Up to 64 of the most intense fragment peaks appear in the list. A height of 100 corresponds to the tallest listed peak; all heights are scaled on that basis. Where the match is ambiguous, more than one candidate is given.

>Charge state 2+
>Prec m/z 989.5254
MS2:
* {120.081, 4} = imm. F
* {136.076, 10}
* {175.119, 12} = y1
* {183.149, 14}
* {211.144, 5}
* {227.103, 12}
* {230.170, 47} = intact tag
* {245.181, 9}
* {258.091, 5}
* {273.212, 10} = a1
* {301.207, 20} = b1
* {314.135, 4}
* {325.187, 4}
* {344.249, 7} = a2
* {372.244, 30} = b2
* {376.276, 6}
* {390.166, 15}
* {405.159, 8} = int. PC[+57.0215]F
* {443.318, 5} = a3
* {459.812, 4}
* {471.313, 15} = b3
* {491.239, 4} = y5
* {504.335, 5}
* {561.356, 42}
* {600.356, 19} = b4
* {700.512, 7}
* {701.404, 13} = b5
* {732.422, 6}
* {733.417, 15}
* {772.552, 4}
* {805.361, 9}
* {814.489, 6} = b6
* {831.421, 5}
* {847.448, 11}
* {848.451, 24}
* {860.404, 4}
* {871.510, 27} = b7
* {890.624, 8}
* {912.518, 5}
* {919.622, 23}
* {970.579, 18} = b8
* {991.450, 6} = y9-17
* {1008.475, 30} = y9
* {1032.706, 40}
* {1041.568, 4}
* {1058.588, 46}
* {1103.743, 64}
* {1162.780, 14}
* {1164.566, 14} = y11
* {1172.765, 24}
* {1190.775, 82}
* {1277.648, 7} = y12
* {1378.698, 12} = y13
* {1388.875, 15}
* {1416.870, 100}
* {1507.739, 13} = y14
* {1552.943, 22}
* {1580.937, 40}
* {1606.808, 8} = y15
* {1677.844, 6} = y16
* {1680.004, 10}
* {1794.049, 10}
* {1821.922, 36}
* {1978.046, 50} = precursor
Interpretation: [+229.1629]-AAVETLGVPC[+57.0215]FLGGMAR (firm)
PTMs: a TMT 6/10/11-plex tag on the N-terminus and carbamidomethylation on C10
Molecular formula: C84[13C]4H145N22[15N]O24S2
Precursor error: -0.8 ppm
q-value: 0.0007
Protein: 2-hydroxyacyl-CoA lyase 2 (ILVBL, A1L0T0)
Location: 306-322
Residues the ladder does not order: P9-L12, G13-A16

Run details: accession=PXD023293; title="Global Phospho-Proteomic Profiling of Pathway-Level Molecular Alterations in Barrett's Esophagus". This sample is of Homo sapiens origin. Recorded for this sample: material: esophageal biopsy; multiplexed: Barrett's esophagus, paired adjacent normal and non-Barrett's control biopsies. Proteins were subjected to digestion with trypsin. Acquisition instrument: Q Exactive HF-X. Fragments with a clear isotope pattern were recalculated as singly charged ions.